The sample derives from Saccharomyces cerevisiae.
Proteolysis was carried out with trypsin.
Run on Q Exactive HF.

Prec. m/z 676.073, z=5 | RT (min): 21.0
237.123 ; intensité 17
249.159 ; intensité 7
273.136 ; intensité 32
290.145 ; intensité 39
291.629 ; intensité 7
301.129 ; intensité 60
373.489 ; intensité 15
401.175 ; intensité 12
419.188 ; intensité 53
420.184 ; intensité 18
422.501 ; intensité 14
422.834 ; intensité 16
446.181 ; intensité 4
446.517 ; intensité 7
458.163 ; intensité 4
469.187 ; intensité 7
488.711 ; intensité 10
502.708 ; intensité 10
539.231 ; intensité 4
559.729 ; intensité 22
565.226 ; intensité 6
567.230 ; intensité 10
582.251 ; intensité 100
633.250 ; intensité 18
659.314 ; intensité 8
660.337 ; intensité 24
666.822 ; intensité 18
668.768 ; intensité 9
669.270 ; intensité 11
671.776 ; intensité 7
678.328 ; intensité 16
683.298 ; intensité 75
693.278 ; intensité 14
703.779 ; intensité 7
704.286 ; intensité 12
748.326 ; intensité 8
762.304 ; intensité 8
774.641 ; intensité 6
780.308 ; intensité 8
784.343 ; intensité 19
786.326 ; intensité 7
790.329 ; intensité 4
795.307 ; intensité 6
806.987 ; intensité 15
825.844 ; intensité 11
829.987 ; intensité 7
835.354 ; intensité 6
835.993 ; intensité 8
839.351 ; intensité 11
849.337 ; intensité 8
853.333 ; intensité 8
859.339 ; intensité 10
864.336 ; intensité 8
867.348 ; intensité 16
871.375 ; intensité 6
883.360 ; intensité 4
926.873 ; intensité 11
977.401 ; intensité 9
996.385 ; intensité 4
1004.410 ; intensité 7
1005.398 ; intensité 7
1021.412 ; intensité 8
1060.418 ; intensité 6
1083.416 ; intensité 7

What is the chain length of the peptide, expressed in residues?
The peptide has 27 residues.

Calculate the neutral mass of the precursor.
By the relation M = (m/z − 1.00728) × 5, M is 3375.329 Da.

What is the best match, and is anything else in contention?
- HYHEHYHNM(ox)ASTSDEREYDSSTTYEDR - 0.99

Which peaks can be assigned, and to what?
273.14	a2
290.15	y2
291.63	y4²⁺
301.13	b2
373.49	b8³⁺
401.18	y3-H2O
419.19	y3
422.50	b9³⁺
422.83	b9³⁺ iso1
446.18	b10³⁺
502.71	b7²⁺
559.73	b8²⁺
565.23	y4-NH3
567.23	b4
582.25	y4
633.25	b9²⁺
668.77	b10²⁺
669.27	b10²⁺ iso1
683.30	y5
704.29	b5
784.34	y6
806.99	b19³⁺
825.84	y13²⁺
835.99	b20³⁺
839.35	a6
849.34	b6-H2O
867.35	b6
871.38	y7
883.36	y14²⁺
926.87	y15²⁺
977.40	y16²⁺
1004.41	b7

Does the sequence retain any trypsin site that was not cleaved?
1; cleavage was missed after R16.